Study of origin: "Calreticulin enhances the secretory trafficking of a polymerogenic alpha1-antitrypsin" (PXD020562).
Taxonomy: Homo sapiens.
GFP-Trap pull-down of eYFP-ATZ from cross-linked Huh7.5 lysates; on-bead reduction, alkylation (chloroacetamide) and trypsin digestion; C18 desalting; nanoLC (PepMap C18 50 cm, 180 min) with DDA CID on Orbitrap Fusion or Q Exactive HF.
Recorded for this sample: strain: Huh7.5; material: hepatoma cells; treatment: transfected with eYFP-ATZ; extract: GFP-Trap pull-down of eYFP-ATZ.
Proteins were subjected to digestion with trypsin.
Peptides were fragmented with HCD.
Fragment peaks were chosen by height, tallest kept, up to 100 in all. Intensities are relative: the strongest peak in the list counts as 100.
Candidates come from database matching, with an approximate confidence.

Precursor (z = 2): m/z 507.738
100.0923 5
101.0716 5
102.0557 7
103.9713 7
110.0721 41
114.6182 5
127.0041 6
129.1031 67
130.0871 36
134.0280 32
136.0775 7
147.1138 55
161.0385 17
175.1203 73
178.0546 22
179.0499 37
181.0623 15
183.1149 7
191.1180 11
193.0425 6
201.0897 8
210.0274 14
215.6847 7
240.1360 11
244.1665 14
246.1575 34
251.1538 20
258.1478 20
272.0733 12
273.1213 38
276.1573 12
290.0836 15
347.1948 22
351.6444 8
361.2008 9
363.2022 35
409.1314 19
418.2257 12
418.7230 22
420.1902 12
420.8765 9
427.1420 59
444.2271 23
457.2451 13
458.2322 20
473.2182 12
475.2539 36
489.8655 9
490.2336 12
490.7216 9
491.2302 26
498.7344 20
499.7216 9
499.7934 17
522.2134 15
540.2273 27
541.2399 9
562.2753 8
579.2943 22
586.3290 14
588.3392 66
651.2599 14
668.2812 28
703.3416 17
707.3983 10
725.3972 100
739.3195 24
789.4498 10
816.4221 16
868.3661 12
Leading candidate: C[+57.0215]Q[+0.9840]HLQAEK (99%)
Chemical formula: C41H67N13O15S; Theoretical neutral mass: 1013.4600 Da; Share of listed intensity explained: 56%; Bond coverage: 6 of 7; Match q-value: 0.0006; Protein match: Myosin-9 (MYH9, P35579); Order taken from the database: C1-Q2
Matched peaks: imm Q (101.0716); imm E (102.0557); imm H (110.0721); y1-H2O+ (129.1031); y1-NH3+ (130.0871); y1+ (147.1138); int AE (201.0897); int HL (251.1538); y2-H2O+ (258.1478); b2-H2O+ (272.0733); y2+ (276.1573); b2+ (290.0836); y3+ (347.1948); y6++ (363.2022); b3-H2O+ (409.1314); y7-H2O++ (418.7230); b3+ (427.1420); y4-H2O+ (457.2451); y4-NH3+ (458.2322); y4+ (475.2539); p-H2O++ (498.7344); b4-H2O+ (522.2134); b4+ (540.2273); y5+ (588.3392); b5-NH3+ (651.2599); b5+ (668.2812); y6+ (725.3972); b6+ (739.3195); b7+ (868.3661)